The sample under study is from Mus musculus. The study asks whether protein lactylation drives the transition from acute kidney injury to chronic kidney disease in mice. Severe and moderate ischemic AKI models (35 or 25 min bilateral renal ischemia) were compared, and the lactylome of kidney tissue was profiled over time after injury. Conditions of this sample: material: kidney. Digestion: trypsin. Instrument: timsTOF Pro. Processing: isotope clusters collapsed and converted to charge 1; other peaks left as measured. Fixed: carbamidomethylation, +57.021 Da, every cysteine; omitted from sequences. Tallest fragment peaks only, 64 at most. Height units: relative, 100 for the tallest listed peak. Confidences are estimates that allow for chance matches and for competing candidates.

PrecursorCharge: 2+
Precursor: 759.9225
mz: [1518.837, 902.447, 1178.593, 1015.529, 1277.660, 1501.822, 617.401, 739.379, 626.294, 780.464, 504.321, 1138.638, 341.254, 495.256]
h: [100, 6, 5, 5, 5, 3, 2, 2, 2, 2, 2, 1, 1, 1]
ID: KLVYLYLMNYAK - confident, 99%
Molecular formula: C74H115N15O17S
Calculated monoisotopic mass: 1517.8316 Da
Error: -0.8 ppm
Cleavages seen: 8 of 11
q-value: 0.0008
Precursor neutral mass: 1517.830 Da
Fragment ions:
495.256	y_4
626.294	y_5
739.379	y_6
902.447	y_7
1015.529	y_8
1178.593	y_9
1277.660	y_10
341.254	b_3
504.321	b_4
617.401	b_5
780.464	b_6
1138.638	b_9
1518.837	prec